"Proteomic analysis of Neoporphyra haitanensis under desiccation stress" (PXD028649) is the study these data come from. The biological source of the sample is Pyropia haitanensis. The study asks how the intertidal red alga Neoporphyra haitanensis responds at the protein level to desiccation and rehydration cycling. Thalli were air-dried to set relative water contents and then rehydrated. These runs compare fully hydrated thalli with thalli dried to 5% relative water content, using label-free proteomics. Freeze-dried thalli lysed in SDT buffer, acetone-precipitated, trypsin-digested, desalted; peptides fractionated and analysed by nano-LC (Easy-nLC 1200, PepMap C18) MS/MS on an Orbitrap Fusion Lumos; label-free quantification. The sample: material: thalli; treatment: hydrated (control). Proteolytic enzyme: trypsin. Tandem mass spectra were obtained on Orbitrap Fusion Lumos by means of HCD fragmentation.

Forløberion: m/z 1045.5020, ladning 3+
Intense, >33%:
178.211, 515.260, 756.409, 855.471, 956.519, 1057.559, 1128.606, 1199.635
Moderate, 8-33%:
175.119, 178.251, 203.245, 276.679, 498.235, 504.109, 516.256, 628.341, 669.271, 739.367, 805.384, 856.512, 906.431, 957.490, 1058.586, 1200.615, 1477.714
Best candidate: LYSDGTSVTFEETGGIDYAATTVQLPGGER
Conf.: 90%
Modifications: none
Molecular formula: C136H208N34O51
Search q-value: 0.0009
Protein match: Uncharacterized protein (I4F81_007518, A0ACC3C4B0)
Position in protein: 410-439
Observed mass: 3133.484 Da
What each peak is: 175.12 y1, 515.26 y5, 628.34 y6, 756.41 y7, 855.47 y8, 956.52 y9, 1057.56 y10, 1128.61 y11, 1199.64 y12, 1477.71 y14, 739.37 y14²⁺, 498.24 y5-NH3, 805.38 b8-H2O, 906.43 b9-H2O